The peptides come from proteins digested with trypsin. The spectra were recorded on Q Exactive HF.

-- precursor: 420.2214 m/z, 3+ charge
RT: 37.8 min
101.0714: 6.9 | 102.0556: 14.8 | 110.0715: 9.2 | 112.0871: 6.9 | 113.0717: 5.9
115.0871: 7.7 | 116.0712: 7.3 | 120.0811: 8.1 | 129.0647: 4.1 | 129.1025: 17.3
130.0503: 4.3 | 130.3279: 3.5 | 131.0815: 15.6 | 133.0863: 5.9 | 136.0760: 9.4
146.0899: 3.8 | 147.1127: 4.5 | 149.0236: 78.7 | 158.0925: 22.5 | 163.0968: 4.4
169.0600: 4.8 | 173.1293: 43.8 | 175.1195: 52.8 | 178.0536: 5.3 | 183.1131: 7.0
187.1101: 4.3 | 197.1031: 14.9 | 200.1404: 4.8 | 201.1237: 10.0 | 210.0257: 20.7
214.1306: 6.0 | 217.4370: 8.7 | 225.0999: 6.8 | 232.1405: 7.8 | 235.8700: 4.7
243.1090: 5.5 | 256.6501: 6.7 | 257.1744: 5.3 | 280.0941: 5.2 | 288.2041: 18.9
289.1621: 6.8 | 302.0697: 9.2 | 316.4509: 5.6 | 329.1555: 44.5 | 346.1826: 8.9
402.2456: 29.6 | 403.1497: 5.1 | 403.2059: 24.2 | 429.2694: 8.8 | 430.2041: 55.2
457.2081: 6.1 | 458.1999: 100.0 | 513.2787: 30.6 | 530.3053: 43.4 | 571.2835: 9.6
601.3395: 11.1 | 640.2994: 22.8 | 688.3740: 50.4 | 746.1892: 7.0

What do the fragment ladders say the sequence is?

A precursor at m/z 420.2214 with charge 3+ means a neutral mass of 1257.642 Da.

y series from the C-terminal end, starting value H2O + H+ (19.018):
y1 175.1195: +156.1017 = R
y2 288.2041: +113.0846 = L/I
y3 402.2456: +114.0415 = N
y4 530.3053: +128.0597 = Q
y5 601.3395: +71.0342 = A
y6 688.3740: +87.0345 = S
From the last y ion up to MH+: 570.28 = an unread stretch

The b series is read from the N-terminus and starts from a proton (1.007):
b2 214.1306: +213.1233 = possibly G + R, or N + V (order not shown)
b3 329.1555: +115.0249 = D
b4 458.1999: +129.0444 = E
b5 571.2835: +113.0836 = L/I

Together the steps give <213.1233>DELSAQNLR, with each open stretch written as its mass. Leu and Ile weigh the same, so both are written L.

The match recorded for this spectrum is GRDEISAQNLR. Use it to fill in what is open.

GR weighs 213.123, for the gap of 213.1233.
The peptide's calculated mass is 1257.643 Da.

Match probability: 99%
Matched peaks: [(175.1195, "y1"), (288.2041, "y2"), (402.2456, "y3"), (530.3053, "y4"), (601.3395, "y5"), (688.3740, "y6"), (214.1306, "b2"), (329.1555, "b3"), (458.1999, "b4"), (571.2835, "b5"), (158.0925, "y1-NH3"), (513.2787, "y4-NH3"), (197.1031, "b2-NH3"), (640.2994, "b6-H2O"), (430.2041, "a4"), (173.1293, "IS-CO internal"), (183.1131, "IS-H2O internal"), (201.1237, "IS internal"), (243.1090, "QN internal"), (101.0714, "immonium Q"), (102.0556, "immonium E"), (112.0871, "immonium R-NH3")]